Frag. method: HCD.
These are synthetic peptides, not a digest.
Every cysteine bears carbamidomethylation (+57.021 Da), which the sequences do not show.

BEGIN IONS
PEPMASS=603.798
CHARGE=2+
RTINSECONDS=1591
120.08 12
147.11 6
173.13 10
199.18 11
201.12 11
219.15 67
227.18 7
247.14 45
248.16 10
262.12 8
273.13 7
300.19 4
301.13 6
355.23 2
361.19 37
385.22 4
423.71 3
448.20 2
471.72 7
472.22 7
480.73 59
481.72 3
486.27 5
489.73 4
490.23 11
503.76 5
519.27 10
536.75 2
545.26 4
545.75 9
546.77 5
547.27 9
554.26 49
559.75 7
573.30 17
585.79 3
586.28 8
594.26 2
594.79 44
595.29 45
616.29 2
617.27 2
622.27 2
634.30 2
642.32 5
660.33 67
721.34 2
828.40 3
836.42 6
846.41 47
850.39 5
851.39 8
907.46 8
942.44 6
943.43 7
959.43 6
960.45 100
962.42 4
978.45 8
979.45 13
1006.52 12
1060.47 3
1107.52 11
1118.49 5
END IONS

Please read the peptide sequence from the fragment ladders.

The precursor's neutral mass is 1205.581 Da, given m/z 603.798 and charge 2+.

y series read C-terminus first; origin at water plus a proton (19.018):
y1 147.11: +128.09 = K
y2 248.16: +101.05 = T
y3 385.22: +137.06 = H
y4 486.27: +101.05 = T
y5 573.30: +87.03 = S
y6 660.33: +87.03 = S
y7 846.41: +186.08 = W
y8 960.45: +114.04 = N
y9 1107.52: +147.07 = F
How far from the last y ion to MH+? 99.07 = V

b fragments, read from the N-terminus, starting with one proton (1.007):
b2 247.14: +246.13 = a gap that may be F + V (this step gives no order)
b3 361.19: +114.05 = N
b4 547.27: +186.08 = W
b5 634.30: +87.03 = S
b(n) 959.43: +325.13 = a gap, not read here
b(n) 1060.47: +101.04 = T
Beyond the last b ion, up to the whole peptide (MH+, less water): 128.11 = K

The peptide in the match is VFNWSSTHTK, at 1205.583 Da by calculation.

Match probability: 99%
Fragment assignments:
120.08  imm(F)
147.11  y1
219.15  a2
247.14  b2
248.16  y2
262.12  internal-FN
273.13  internal-NW-28
301.13  internal-NW
361.19  b3
385.22  y3
423.71  y7(2+)
448.20  internal-FNW
471.72  y8-18(2+)
472.22  y8-17(2+)
480.73  y8(2+)
486.27  y4
519.27  a4
545.26  y9-18(2+)
545.75  y9-17(2+)
547.27  b4
554.26  y9(2+)
573.30  y5
594.79  precursor-18(2+)
595.29  precursor-17(2+)
616.29  b5-18
617.27  b5-17
634.30  b5
642.32  y6-18
660.33  y6
828.40  y7-18
846.41  y7
942.44  y8-18
943.43  y8-17
959.43  b8
960.45  y8
1060.47  b9
1107.52  y9